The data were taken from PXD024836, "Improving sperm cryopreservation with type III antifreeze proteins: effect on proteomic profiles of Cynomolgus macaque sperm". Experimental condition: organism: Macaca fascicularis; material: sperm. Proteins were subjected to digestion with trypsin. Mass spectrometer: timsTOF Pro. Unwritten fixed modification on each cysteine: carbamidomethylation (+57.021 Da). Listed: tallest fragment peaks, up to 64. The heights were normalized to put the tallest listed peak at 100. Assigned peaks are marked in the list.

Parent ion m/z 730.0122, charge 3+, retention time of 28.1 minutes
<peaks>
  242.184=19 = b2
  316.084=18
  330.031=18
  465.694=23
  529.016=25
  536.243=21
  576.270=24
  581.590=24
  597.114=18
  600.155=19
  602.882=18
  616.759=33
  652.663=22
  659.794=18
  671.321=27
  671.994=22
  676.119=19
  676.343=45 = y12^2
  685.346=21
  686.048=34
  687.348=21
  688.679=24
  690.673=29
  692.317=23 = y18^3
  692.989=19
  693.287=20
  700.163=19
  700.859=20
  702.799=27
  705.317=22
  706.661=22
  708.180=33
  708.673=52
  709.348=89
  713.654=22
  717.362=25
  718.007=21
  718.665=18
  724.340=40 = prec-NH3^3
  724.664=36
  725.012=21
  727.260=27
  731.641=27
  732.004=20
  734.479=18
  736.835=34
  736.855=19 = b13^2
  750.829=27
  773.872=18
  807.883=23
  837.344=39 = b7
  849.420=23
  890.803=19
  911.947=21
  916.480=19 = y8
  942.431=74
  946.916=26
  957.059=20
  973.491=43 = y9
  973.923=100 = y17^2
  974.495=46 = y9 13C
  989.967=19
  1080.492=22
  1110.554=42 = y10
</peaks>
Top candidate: LKGEM[Oxidation]M[Oxidation]DLQHGSLFFSTSK, probability 90%
Monoisotopic mass: 2187.0340 Da
Error: -8.8 ppm
Intensity explained: 24%
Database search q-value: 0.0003
Observed mass: 2187.015 Da
Order taken from the database: G3-D7, L8-Q9, S12-L13, F14-K19